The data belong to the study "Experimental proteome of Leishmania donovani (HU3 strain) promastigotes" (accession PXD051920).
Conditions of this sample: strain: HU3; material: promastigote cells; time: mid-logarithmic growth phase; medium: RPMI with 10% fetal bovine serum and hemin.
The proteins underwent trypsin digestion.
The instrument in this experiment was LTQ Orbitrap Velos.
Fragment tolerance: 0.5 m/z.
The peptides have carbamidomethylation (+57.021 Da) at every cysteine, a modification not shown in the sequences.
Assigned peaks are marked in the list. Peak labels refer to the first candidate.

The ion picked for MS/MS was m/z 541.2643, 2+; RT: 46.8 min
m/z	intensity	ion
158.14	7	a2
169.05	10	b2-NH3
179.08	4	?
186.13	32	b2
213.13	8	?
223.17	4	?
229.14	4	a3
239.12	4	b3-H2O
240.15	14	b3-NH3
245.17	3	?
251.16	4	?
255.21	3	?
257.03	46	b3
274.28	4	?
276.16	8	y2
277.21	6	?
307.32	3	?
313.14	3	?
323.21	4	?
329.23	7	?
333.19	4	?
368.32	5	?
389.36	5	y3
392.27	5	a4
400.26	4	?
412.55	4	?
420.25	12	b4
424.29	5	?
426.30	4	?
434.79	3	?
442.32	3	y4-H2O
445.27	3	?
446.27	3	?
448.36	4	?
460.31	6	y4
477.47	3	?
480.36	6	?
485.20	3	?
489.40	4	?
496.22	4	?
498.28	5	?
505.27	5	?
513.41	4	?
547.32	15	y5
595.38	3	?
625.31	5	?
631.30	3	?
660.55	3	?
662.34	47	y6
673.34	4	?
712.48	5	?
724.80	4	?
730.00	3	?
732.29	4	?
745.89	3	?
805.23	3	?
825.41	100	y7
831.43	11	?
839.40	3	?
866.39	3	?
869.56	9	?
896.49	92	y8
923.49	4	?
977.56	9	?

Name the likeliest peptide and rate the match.
#1 NAAYDSAIEK - almost certain, 99%

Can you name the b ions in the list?
b2, b3 and b4.

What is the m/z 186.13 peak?
The identity of the m/z 186.13 peak is b2: the first 2 residues (NA), charge 1+.

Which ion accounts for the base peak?
Peak m/z 825.41 -> y7: the last 7 residues (YDSAIEK), charge 1+.